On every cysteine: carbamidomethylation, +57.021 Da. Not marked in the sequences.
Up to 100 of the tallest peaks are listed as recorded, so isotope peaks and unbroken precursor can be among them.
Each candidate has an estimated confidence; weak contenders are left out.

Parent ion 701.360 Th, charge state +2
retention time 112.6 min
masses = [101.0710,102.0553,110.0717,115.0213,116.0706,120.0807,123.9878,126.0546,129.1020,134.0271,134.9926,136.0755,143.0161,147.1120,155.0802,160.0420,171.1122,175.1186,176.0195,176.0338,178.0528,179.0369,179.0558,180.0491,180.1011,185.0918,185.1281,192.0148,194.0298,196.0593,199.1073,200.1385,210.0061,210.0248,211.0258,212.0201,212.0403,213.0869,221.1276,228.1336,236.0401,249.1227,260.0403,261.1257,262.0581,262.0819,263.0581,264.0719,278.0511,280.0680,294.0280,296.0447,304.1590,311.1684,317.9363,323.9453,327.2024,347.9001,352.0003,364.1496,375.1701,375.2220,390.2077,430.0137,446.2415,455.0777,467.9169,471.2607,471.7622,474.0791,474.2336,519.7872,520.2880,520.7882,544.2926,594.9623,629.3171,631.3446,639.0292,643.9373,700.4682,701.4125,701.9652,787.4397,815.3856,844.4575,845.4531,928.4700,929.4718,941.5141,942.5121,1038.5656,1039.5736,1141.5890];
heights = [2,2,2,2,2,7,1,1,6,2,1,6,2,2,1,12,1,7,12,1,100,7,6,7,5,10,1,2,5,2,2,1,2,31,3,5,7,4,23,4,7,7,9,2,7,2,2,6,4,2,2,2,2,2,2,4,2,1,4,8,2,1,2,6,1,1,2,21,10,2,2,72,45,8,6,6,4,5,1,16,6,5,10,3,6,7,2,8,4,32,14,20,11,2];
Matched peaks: y1 = 175.12 | y3 = 390.21 | y5 = 631.34 | y7 = 787.44 | y8 = 844.46 | y9 = 941.51 | y9^2 = 471.26 | y10 = 1038.57 | y10^2 = 519.79 | b2 = 249.12 | b3 = 364.15 | a2 = 221.13 | internal PGGV = 311.17 | immonium Q = 101.07 | immonium F = 120.08 | y9^2 isotope = 471.76 | y10^2 isotope = 520.29 | y10^2 2nd isotope = 520.79 | y8 isotope = 845.45 | y9 isotope = 942.51 | y10 isotope = 1039.57
First choice: TFDPPGGVQLSQR (confidence 99%)
Modifications: none
Formula: C61H96N18O20
Matched intensity: 42%
Bonds covered: 8 of 12
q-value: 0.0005
Protein: Xin actin-binding repeat-containing protein 1 (XIRP1, Q702N8)
Location: 1150-1162
Protein's organism: Homo sapiens
Observed mass: 1400.705 Da
Order not fixed by the main ion series: T1-F2, G7-V8, Q9-L10, S11-Q12

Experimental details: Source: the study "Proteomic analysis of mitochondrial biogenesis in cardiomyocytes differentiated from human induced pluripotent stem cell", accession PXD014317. The study covers Homo sapiens and Mus musculus. The sample: material: iPSC-derived cardiomyocytes; time: day 105 of differentiation; extract: mitochondria-enriched protein extract. Proteins were subjected to digestion with trypsin. Data were collected on Q Exactive.